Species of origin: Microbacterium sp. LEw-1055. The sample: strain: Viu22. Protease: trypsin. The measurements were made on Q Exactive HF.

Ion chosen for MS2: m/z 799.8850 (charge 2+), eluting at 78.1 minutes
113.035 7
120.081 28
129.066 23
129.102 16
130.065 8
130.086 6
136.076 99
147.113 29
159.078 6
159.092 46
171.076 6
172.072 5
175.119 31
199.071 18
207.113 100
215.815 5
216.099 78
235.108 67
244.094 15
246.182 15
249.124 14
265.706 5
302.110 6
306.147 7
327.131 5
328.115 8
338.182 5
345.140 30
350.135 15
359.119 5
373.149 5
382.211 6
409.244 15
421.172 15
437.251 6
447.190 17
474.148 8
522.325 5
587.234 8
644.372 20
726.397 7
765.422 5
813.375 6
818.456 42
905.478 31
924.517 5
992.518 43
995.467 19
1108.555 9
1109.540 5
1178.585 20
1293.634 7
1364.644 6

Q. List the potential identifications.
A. AYADWSSPVNAVYR - 0.99

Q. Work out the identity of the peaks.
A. imm. Y at 136.076, imm. W at 159.092, y1 at 175.119, a2 at 207.113, b2 at 235.108, b3 at 306.147, y2 at 338.182, int YAD at 350.135, int ADW at 373.149, int PVNA at 382.211, b4 at 421.172, y3 at 437.251, y7 at 818.456, y8 at 905.478, y9 at 992.518, y10 at 1178.585, y11 at 1293.634, y12 at 1364.644

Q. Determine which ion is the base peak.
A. For m/z 207.113, the assignment is a2: the first 2 residues (AY), charge 1+, minus CO.

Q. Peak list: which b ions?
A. b2, b3 and b4.

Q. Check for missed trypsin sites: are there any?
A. No missed sites.

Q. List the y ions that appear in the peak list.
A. y1, y2, y3, y7, y8, y9, y10, y11 and y12.